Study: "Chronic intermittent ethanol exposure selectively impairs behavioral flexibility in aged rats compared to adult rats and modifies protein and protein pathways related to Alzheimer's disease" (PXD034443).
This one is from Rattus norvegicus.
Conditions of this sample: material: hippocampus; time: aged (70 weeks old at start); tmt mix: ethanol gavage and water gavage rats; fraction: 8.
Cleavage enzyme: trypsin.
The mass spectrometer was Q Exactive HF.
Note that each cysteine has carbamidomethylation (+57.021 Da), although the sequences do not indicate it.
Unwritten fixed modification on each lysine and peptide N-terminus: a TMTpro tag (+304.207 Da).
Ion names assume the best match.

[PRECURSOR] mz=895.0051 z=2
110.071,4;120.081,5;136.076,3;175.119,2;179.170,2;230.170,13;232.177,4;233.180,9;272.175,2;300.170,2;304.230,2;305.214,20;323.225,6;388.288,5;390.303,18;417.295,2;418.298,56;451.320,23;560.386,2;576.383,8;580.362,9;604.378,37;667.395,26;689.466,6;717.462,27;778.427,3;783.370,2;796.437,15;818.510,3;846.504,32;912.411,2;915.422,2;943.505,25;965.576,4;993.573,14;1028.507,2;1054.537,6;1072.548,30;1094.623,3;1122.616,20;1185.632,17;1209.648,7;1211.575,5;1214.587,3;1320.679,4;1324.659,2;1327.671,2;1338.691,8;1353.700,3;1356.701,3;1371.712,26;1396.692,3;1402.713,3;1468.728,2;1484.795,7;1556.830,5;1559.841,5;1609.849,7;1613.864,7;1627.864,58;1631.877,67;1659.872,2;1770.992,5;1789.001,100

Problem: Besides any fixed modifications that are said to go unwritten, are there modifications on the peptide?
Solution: None.

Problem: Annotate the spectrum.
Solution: 120.08 imm F | 272.18 int(WI-CO) | 300.17 int(WI) | 305.21 whole tag | 390.30 a(1) | 418.30 b(1) | 451.32 y(1) | 576.38 a(2) | 580.36 y(2) | 604.38 b(2) | 667.40 y(3) | 689.47 a(3) | 717.46 b(3) | 778.43 y(4)-H2O | 796.44 y(4) | 818.51 a(4) | 846.50 b(4) | 943.51 y(5) | 965.58 a(5) | 993.57 b(5) | 1054.54 y(6)-H2O | 1072.55 y(6) | 1094.62 a(6) | 1122.62 b(6) | 1185.63 y(7) | 1209.65 b(7) | 1320.68 b(8)-H2O | 1338.69 b(8) | 1353.70 y(8)-H2O | 1371.71 y(8) | 1789.00 precursor

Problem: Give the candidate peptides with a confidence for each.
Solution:
1) LWIEFESEK (firm, 99%)

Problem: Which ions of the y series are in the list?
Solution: y1, y2, y3, y4, y5, y6, y7 and y8.

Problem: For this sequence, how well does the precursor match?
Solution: Calculation gives m/z 895.0050, hence an error of +0.1 ppm.

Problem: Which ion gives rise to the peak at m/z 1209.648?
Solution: You are looking at b(7) at m/z 1209.648, which corresponds to the first 7 residues (LWIEFES), charge 1+.